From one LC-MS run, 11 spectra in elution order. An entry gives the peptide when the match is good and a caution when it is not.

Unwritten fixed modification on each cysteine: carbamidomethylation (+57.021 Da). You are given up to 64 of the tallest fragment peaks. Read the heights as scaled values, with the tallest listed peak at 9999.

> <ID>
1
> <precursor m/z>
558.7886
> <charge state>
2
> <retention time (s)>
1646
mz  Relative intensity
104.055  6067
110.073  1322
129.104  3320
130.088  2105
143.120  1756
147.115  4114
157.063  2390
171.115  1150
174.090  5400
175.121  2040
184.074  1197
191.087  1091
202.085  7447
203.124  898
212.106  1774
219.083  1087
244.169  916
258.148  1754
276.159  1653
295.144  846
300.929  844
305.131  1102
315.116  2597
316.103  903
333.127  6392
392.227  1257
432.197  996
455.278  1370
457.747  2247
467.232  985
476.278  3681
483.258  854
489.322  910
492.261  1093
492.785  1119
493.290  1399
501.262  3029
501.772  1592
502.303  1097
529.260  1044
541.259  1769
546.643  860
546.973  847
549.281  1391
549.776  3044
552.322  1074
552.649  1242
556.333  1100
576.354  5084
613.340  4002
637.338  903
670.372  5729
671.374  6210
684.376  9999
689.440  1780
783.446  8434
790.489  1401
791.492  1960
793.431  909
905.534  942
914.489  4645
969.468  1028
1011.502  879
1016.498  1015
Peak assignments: {"imm. M": 104.055, "imm. H": 110.073, "y1-18": 129.104, "y1-17": 130.088, "VA-28 internal": 143.120, "y1": 147.115, "VA internal": 171.115, "a2": 174.090, "b2-18": 184.074, "SM-28 internal": 191.087, "b2": 202.085, "SM internal": 219.083, "y2-18": 258.148, "y2": 276.159, "a3": 305.131, "b3-18": 315.116, "b3-17": 316.103, "b3": 333.127, "y7^2": 392.227, "b4": 432.197, "y8^2": 457.747, "HSIE internal": 467.232, "y4": 476.278, "y9-18^2": 492.261, "y9^2": 501.262, "p-18^2": 549.281, "p-17^2": 549.776, "y5": 613.340, "y6": 684.376, "y7": 783.446, "y8": 914.489}
Likeliest peptide: NSMVAHSIEK via the M+1 peak
Certainty: almost certain
Runners-up: -
Calculated monoisotopic mass: 1114.5441 Da
From protein: Fur family transcriptional regulator (RAK27_08055, A0AAW9JSL5)

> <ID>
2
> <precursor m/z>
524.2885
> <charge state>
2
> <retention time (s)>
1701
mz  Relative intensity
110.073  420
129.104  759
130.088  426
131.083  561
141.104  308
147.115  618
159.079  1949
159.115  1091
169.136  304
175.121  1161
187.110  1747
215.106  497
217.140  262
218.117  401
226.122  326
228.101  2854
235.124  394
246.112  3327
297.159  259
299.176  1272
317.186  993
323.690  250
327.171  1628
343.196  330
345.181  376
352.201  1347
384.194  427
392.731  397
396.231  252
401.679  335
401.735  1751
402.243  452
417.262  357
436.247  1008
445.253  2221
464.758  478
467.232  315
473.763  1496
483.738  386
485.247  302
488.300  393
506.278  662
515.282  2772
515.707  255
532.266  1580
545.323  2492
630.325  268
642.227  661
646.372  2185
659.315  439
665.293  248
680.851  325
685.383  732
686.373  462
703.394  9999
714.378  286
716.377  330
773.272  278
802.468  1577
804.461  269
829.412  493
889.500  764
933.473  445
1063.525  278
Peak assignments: {"a2": 131.083, "b2": 159.079, "SV-28 internal": 159.115, "y1": 175.121, "SV internal": 187.110, "a3": 218.117, "b3-18": 228.101, "b3": 246.112, "a4": 317.186, "y6^2": 323.690, "b4-18": 327.171, "y7-18^2": 343.196, "b4": 345.181, "y7^2": 352.201, "b5-18": 384.194, "y8-18^2": 392.731, "y8^2": 401.735, "y3": 417.262, "y9-18^2": 436.247, "y9^2": 445.253, "y10-18^2": 464.758, "y10^2": 473.763, "b6-18": 485.247, "y4": 488.300, "p-18^2": 515.282, "y5": 545.323, "y6": 646.372, "y7-18": 685.383, "y7-17": 686.373, "y7": 703.394, "y8": 802.468, "y9": 889.500}
Likeliest peptide: TGSVGTGANKR
Certainty: almost certain
Runners-up: -
Calculated monoisotopic mass: 1046.5469 Da
Precursor mass error: +14.9 ppm
From protein: Peptidoglycan binding domain protein (BN424_mp0035, A0A1Z5AWZ2)

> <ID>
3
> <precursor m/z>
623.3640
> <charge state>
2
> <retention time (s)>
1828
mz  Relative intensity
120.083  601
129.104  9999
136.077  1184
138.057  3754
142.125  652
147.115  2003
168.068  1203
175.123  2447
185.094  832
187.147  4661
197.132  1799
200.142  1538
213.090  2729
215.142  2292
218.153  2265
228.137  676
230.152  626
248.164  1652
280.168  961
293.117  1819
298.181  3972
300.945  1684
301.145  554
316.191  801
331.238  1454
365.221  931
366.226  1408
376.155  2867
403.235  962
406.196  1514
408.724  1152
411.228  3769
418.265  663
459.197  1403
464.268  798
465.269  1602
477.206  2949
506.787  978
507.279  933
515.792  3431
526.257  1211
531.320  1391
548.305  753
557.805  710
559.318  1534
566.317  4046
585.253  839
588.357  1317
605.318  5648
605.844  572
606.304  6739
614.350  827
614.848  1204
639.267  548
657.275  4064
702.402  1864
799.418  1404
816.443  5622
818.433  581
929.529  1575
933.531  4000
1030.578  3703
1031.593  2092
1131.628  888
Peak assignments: {"y1": 175.123, "a2": 187.147, "b2-18": 197.132, "b2": 215.142, "b3-18": 298.181, "b3": 316.191, "y3": 403.235, "y7^2": 408.724, "y8^2": 465.269, "y9-18^2": 506.787, "y9-17^2": 507.279, "y9^2": 515.792, "y10-17^2": 557.805, "y10^2": 566.317, "y5": 588.357, "p-17^2": 614.350, "p-17^2 iso1": 614.848, "y6": 702.402, "y7-17": 799.418, "y7": 816.443, "y8": 929.529, "y9": 1030.578, "y10": 1131.628}
Likeliest peptide: ITTINNGKLDR via the M+1 peak
Certainty: almost certain
Runners-up: -
Calculated monoisotopic mass: 1243.6884 Da

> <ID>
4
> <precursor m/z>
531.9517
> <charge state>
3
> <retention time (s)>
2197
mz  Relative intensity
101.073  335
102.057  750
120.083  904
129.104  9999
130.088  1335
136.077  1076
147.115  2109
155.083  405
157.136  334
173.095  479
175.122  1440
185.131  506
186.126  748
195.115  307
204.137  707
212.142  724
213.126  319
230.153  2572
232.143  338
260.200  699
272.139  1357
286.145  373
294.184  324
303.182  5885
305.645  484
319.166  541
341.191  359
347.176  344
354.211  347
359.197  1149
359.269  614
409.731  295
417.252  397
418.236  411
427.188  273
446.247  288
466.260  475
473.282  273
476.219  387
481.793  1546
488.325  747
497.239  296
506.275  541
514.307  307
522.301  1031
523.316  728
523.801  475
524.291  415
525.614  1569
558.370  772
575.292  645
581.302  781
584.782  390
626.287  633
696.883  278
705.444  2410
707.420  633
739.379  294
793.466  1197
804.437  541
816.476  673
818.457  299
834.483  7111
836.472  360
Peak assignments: {"a1": 102.057, "imm. F": 120.083, "y1-18": 129.104, "y1-17": 130.088, "y1": 147.115, "a2": 173.095, "y3^2": 204.137, "y2": 294.184, "y6^2": 354.211, "y7-18^2": 409.731, "b5-18": 497.239, "y4": 522.301, "p-18^3": 525.614, "b11-18^2": 584.782, "b6-18": 626.287, "y12^2": 696.883, "y6": 707.420, "b7-18": 739.379, "y7-18": 818.457, "y7": 836.472}
Likeliest peptide: EAGKEEIEGKDIFK via the M+1 peak
Certainty: highly likely
Runners-up: -
Calculated monoisotopic mass: 1591.8094 Da
From protein: Alanine--tRNA ligase (alaS, A0AAW9K365)

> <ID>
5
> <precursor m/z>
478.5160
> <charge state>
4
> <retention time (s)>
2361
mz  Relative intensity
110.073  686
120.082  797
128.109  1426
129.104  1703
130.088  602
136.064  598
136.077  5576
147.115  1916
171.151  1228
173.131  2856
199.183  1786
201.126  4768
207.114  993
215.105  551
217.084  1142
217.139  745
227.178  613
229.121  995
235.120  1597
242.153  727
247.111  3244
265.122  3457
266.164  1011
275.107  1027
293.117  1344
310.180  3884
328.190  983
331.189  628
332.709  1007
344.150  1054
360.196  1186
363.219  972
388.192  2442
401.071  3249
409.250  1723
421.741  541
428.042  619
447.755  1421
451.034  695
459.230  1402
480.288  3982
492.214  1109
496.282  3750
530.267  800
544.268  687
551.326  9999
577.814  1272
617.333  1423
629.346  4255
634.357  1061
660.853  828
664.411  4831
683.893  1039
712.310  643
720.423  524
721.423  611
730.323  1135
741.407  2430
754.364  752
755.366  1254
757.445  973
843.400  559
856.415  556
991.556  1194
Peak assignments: {"imm. H": 110.073, "imm. Y": 136.077, "a2": 173.131, "b2": 201.126, "IDV internal": 328.190, "y10^3": 331.189, "DID internal": 344.150, "PHK internal": 363.219, "y9^2": 447.755, "y10^2": 496.282, "b5": 544.268, "y11^2": 577.814, "y7": 629.346, "y12^2": 634.357, "y13^2": 683.893, "y14^2": 741.407, "y8": 757.445, "y10": 991.556}
Likeliest peptide: VTDIDVIYPHKPAGASAR via the M+1 peak
Certainty: almost certain
Runners-up: -
Calculated monoisotopic mass: 1909.0058 Da
From protein: Tex family protein (RAK27_02240, A0AAW9K2F2)

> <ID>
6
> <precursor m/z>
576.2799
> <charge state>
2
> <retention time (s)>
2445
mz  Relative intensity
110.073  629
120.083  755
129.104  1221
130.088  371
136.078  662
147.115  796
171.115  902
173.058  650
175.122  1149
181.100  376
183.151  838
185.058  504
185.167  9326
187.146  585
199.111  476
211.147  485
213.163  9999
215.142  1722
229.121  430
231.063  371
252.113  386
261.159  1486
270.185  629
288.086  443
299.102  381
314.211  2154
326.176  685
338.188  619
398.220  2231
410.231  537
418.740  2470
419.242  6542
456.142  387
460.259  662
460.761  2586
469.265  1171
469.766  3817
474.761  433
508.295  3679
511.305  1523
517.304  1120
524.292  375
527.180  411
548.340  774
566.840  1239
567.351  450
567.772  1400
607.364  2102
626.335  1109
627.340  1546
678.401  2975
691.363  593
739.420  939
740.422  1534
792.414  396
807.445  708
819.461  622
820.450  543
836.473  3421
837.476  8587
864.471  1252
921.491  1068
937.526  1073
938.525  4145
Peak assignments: {"imm. Y": 136.078, "y1": 175.122, "b2": 231.063, "b3": 288.086, "y2": 338.188, "b5-18": 456.142, "y4": 508.295, "b6-18": 527.180, "y5": 607.364, "y6": 678.401, "y7": 807.445, "y8": 864.471, "y9": 921.491}
Likeliest peptide: DN[+0.9840]GGEAVGLYR
Certainty: almost certain
Runners-up: -
Calculated monoisotopic mass: 1150.5255 Da
Precursor mass error: +17.2 ppm
From protein: Phosphoenolpyruvate-protein phosphotransferase (ptsP, A0A5F0N0H4)

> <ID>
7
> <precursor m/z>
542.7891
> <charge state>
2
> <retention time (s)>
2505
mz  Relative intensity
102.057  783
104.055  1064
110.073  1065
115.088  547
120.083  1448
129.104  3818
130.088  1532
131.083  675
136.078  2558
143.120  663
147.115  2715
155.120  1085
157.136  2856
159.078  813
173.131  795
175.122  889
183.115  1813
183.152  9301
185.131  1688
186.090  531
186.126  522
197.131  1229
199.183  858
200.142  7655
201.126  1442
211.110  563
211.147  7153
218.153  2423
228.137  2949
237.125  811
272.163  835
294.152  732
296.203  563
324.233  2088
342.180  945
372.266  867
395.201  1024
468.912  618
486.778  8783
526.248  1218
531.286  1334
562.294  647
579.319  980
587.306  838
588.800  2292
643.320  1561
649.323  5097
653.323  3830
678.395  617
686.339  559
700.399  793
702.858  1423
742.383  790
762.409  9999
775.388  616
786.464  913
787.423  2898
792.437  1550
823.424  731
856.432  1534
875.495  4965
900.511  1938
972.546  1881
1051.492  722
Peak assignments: {"imm. M": 104.055, "imm. F": 120.083, "y1-18": 129.104, "y1-17": 130.088, "y1": 147.115, "a2": 200.142, "b2-17": 211.110, "b2": 228.137, "y2": 294.152, "b3": 342.180, "y3": 395.201, "y5-64": 579.319, "y5": 643.320, "y6-64": 678.395, "y6": 742.383, "y7-64": 792.437, "y7": 856.432}
Likeliest peptide: NLNVTFTM[+15.9949]K via the M+1 peak
Certainty: highly likely
Runners-up: -
Calculated monoisotopic mass: 1082.5430 Da
From protein: serine-type D-Ala-D-Ala carboxypeptidase (RAK27_15080, A0AAW9K5Y1)

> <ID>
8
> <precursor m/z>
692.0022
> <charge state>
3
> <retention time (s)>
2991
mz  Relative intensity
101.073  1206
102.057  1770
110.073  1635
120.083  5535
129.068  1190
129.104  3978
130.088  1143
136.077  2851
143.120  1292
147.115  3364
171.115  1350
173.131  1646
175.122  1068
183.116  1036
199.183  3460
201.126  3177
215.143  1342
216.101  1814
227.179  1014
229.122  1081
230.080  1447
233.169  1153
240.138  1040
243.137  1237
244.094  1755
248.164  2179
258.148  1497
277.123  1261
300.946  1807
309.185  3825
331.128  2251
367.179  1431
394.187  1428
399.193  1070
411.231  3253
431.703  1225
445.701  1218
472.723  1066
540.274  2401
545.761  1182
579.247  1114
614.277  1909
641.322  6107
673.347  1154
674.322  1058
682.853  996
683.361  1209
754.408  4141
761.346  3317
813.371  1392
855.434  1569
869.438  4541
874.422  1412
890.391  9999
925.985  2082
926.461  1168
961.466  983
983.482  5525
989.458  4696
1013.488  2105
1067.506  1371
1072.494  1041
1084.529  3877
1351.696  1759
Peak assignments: {"a2": 101.073, "imm. E": 102.057, "imm. H": 110.073, "imm. F": 120.083, "b2": 129.068, "y1-18": 129.104, "y1-17": 130.088, "imm. Y": 136.077, "y1": 147.115, "VT-28 internal": 173.131, "VT-18 internal": 183.116, "VT internal": 201.126, "LT internal": 215.143, "TN internal": 216.101, "EV internal": 229.122, "ND internal": 230.080, "y2": 248.164, "FE internal": 277.123, "TND internal": 331.128, "b5": 394.187, "y3": 411.231, "b9^2": 445.701, "y4": 540.274, "b11^2": 545.761, "b7": 614.277, "y5": 641.322, "y6": 754.408, "b8": 761.346, "y7": 869.438, "b9": 890.391, "a10": 961.466, "y8": 983.482, "b10": 989.458, "y9-17": 1067.506, "b11-18": 1072.494, "y9": 1084.529}
Likeliest peptide: GAGAHGYFEVTNDLTEYTK via the M+1 peak
Certainty: almost certain
Runners-up: -
Calculated monoisotopic mass: 2071.9487 Da
From protein: Catalase (RAK27_11075, A0AAW9JRT4)

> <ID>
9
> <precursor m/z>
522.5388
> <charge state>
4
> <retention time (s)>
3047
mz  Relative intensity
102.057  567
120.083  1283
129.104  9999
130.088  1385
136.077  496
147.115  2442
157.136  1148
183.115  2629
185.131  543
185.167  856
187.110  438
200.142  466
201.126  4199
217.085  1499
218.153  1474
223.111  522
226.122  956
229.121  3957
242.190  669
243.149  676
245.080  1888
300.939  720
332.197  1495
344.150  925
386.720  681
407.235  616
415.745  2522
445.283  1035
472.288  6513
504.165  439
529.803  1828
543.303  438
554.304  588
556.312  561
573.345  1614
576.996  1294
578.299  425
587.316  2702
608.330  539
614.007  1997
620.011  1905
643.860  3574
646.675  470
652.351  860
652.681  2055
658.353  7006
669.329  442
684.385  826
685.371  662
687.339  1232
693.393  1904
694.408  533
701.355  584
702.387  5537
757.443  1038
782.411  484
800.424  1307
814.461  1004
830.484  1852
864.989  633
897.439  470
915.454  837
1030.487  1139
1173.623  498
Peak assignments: {"imm. E": 102.057, "y1-18": 129.104, "y1-17": 130.088, "y1": 147.115, "y2-18": 200.142, "a2": 201.126, "DE-28 internal": 217.085, "y2": 218.153, "b2": 229.121, "LK internal": 242.190, "NK internal": 243.149, "DE internal": 245.080, "y3": 332.197, "IDD internal": 344.150, "y7-17^2": 407.235, "y7^2": 415.745, "y4": 445.283, "y8^2": 472.288, "y9^2": 529.803, "y5-17": 556.312, "y5": 573.345, "y15^3": 576.996, "y10^2": 587.316, "y16^3": 620.011, "y11^2": 643.860, "y17^3": 658.353, "y12-18^2": 684.385, "y12^2": 693.393, "b6": 701.355, "y6": 702.387, "y13^2": 757.443, "b7-18": 782.411, "b7": 800.424, "y14^2": 814.461, "y7": 830.484, "y15^2": 864.989, "y10": 1173.623}
Likeliest peptide: LDETNKVIDDLKEQINAK via the M+1 peak
Certainty: almost certain
Runners-up: -
Calculated monoisotopic mass: 2085.0954 Da
From protein: Daptomycin-sensing surface protein LiaX (liaX, A0AAW9JQL8)

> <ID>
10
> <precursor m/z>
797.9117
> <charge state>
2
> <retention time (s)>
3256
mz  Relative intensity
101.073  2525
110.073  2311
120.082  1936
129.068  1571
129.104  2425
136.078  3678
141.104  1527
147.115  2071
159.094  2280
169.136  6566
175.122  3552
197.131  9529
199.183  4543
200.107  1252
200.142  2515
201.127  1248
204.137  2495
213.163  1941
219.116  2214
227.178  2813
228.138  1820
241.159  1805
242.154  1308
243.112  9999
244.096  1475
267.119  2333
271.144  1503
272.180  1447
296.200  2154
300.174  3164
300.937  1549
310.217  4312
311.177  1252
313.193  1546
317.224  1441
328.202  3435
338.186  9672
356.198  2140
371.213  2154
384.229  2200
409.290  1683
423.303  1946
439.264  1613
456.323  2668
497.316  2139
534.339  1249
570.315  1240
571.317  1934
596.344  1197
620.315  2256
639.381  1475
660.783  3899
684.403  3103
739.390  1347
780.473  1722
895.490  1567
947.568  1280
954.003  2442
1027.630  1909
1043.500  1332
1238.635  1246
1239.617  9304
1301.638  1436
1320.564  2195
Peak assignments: {"a2": 101.073, "imm. F": 120.082, "b2": 129.068, "imm. Y": 136.078, "y1": 175.122, "b3": 243.112, "LPV internal": 310.217, "a4": 328.202, "y2": 338.186, "b4": 356.198, "y10^2": 620.315, "y8": 1043.500, "y10": 1239.617}
Likeliest peptide: GANLPVDLQFSN[+0.9840]YR
Certainty: about even
Runners-up: -

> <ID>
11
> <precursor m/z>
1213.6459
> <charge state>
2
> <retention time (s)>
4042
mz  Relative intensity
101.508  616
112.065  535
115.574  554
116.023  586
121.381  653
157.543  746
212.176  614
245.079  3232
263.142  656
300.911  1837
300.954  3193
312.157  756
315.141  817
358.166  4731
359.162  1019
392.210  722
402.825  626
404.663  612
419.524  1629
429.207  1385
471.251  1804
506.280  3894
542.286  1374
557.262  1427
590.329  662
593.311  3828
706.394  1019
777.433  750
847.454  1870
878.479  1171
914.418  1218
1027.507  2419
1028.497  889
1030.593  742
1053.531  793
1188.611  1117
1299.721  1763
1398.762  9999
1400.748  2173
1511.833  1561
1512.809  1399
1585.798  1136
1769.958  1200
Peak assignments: {"b2": 245.079, "b3": 358.166, "b4": 471.251, "y4": 506.280, "b5": 542.286, "y5": 593.311, "y6": 706.394, "y7": 777.433, "y8": 878.479, "b8": 914.418, "b9": 1027.507, "y10": 1188.611, "y12": 1398.762, "y13": 1511.833}
Likeliest peptide: DEILADEQLPIYFTALSPSFR via the M+1 peak
Certainty: highly likely
Runners-up: -
Calculated monoisotopic mass: 2424.2213 Da
From protein: Serine--tRNA ligase (serS, A0AAW9K892)

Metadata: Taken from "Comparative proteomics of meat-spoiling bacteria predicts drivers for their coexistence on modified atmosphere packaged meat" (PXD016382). Enzyme used for proteolysis: trypsin. Mass spectrometer Q Exactive HF-X, fragmentation HCD.